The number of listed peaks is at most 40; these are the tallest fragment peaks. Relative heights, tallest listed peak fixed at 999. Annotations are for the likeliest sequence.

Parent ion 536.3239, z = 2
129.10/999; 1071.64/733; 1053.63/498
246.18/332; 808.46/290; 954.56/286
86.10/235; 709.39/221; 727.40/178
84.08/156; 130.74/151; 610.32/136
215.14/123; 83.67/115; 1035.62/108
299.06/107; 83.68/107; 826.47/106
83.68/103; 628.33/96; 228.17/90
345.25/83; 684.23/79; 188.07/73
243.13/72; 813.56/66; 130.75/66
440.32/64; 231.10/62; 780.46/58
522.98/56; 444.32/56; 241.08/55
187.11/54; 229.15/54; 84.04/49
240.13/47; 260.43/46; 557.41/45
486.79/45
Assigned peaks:
- imm. E-H2O, 84.04
- imm. K-NH3, 84.08
- imm. L/I, 86.10
- y2-H2O, 228.17
- y2-NH3, 229.15
- a2, 231.10
- b2-H2O, 241.08
- y2, 246.18
- y3, 345.25
- KIVV internal, 440.32
- y4, 444.32
- y5, 557.41
- b5-H2O, 610.32
- b5, 628.33
- b6-H2O, 709.39
- b6, 727.40
- b7-H2O, 808.46
- y7, 813.56
- b7, 826.47
- b8, 954.56
- precursor, 1071.64
Sequence: EEQKIVVKV
Posterior probability: 99%
Elemental formula: C48H86N12O15
Share of listed intensity explained: 54%
Source protein: Large ribosomal subunit protein eL34 (RPL34, P49207)
Protein positions: 98-106
Precursor neutral mass: 1070.633 Da
Order not fixed by the main ion series: Q3-K4

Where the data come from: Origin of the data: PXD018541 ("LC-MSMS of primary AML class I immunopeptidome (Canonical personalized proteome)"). This sample is of Homo sapiens origin. Enzyme: none (no digestion step). Tandem mass spectra were obtained on Q Exactive HF.